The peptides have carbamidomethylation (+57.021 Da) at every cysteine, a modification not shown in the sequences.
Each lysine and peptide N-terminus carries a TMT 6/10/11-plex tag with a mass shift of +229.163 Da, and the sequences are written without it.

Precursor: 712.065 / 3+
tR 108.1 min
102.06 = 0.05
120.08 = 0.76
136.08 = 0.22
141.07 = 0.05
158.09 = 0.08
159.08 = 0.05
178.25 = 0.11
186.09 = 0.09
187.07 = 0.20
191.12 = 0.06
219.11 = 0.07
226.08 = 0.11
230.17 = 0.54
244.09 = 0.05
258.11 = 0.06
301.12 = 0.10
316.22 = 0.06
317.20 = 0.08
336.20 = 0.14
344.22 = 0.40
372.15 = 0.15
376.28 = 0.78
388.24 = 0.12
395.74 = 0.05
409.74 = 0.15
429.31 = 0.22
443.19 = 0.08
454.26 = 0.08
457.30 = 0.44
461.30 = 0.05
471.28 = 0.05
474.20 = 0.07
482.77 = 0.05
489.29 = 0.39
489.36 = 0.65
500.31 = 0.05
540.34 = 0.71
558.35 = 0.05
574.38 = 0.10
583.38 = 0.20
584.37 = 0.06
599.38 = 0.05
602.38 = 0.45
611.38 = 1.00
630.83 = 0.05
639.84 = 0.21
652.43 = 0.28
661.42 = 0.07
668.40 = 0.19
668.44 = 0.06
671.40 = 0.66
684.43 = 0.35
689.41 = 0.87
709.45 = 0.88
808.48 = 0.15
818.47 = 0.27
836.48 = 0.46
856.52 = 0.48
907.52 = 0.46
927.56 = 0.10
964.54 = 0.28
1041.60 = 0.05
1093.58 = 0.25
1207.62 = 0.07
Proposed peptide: SATLSFAGENAFGYLK, probability 99%
Mods: only the fixed ones
Elemental formula: C93[13C]8H154N20[15N]2O28
Backbone bonds with an ion: 15 of 15
Protein's organism: Desulfitobacterium hafniense
Precursor neutral mass: 2133.173 Da
Residues the ladder does not order: none
Annotated peaks: [(709.45, "y4"), (689.41, "b5"), (376.28, "y1"), (120.08, "imm F"), (671.40, "b5-H2O"), (489.36, "y2"), (230.17, "tag ion"), (856.52, "y5"), (907.52, "b7"), (836.48, "b6"), (602.38, "b4"), (489.29, "b3"), (652.43, "y3"), (964.54, "b8"), (818.47, "b6-H2O"), (1093.58, "b9"), (136.08, "imm Y"), (187.07, "int. GE"), (808.48, "a6"), (372.15, "int. AGEN"), (388.24, "b2"), (226.08, "int. EN-H2O"), (574.38, "a4"), (927.56, "y6"), (301.12, "int. GEN"), (186.09, "int. NA"), (158.09, "int. NA-CO"), (317.20, "b1"), (219.11, "int. FA"), (1207.62, "b10"), (661.42, "a5"), (258.11, "int. AGE"), (191.12, "int. FA-CO"), (584.37, "b4-H2O"), (102.06, "imm E"), (159.08, "int. GE-CO"), (461.30, "a3"), (1041.60, "y7"), (471.28, "b3-H2O"), (244.09, "int. EN")]

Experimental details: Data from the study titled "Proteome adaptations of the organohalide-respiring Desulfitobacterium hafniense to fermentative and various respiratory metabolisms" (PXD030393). Sample origin: Desulfitobacterium hafniense DCB-2. Recorded for this sample: strain: DCB-2; material: cells; extract: OFF-Gel peptide fraction; fraction: 07. The protease used was trypsin. Measured on Orbitrap Fusion Lumos (HCD).